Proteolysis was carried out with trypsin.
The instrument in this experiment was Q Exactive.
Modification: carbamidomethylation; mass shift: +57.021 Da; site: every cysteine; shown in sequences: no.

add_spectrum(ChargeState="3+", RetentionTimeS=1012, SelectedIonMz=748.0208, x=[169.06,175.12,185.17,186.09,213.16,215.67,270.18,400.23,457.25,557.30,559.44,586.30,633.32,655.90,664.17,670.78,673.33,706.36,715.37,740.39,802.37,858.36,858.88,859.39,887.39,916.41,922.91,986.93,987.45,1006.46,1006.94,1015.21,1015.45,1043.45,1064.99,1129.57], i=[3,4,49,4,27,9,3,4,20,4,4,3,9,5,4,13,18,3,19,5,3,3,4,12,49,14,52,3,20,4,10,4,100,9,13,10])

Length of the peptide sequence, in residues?
25 residues in total.

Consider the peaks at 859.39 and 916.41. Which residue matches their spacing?
The spacing of 57.02 matches glycine (G), whose residue mass is 57.02.

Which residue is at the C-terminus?
R, that is, arginine.

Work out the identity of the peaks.
175.12 [y1] | 400.23 [y4] | 457.25 [y5] | 586.30 [y6] | 673.33 [y7] | 802.37 [y8] | 859.39 [y9] | 916.41 [y10] | 987.45 [y11] | 858.88 [y19(2+)] | 887.39 [y20(2+)] | 922.91 [y21(2+)] | 986.93 [y22(2+)] | 1015.45 [y23(2+)] | 1064.99 [y24(2+)] | 213.16 [b2] | 270.18 [b3] | 1006.94 [y23-NH3(2+)] | 185.17 [a2] | 186.09 [internal GQ]

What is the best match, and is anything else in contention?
{"LVGQAGGGRGTEGDAGGESEGPAGR": 0.99}

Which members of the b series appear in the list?
b2 and b3.

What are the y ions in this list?
y1, y4, y5, y6, y7, y8, y9, y10, y11, y19, y20, y21, y22, y23 and y24.